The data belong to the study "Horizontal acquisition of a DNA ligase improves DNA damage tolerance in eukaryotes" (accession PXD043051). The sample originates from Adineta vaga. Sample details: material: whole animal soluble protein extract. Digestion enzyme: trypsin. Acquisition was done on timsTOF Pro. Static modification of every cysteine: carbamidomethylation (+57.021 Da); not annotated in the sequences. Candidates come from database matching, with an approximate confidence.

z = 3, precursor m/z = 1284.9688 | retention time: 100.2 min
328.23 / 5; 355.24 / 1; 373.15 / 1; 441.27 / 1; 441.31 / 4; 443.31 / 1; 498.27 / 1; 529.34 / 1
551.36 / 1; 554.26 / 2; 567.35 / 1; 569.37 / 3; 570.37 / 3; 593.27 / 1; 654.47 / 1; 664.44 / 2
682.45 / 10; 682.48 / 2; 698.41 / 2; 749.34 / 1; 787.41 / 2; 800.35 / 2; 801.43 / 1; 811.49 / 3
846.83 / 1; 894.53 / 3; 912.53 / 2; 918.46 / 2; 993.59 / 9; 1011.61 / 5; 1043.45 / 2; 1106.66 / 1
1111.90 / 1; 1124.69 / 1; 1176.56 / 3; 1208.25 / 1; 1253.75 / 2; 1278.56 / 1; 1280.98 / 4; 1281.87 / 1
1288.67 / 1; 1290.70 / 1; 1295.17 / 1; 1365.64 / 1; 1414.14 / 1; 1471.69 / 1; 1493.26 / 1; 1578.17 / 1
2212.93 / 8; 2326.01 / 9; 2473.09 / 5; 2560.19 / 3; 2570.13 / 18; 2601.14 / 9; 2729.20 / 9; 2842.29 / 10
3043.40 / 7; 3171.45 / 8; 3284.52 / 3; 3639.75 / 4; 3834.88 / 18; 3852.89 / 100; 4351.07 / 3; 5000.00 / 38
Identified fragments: 554.26 [y(4)], 749.34 [y(12)²⁺], 2212.93 [y(18)], 2326.01 [y(19)], 2473.09 [y(20)], 2601.14 [y(21)], 2729.20 [y(22)], 2842.29 [y(23)], 3171.45 [y(26)], 3284.52 [y(27)], 328.23 [b(3)], 441.31 [b(4)], 569.37 [b(5)], 682.45 [b(6)], 811.49 [b(7)], 912.53 [b(8)], 1011.61 [b(9)], 1124.69 [b(10)], 551.36 [b(5)-H2O], 664.44 [b(6)-H2O], 894.53 [b(8)-H2O], 993.59 [b(9)-H2O], 1106.66 [b(10)-H2O], 3852.89 [parent], 355.24 [LLQ internal]
Proposed sequence: TLLLQLETVLQQFIQNDEQTSHQFQAMNSYER
Est. probability: 90%
Share of listed intensity explained: 60%
Backbone bonds with an ion: 14 of 31
Residues whose order the peaks leave open: T1-L3, Q15-T20, S21-N28, S29-R32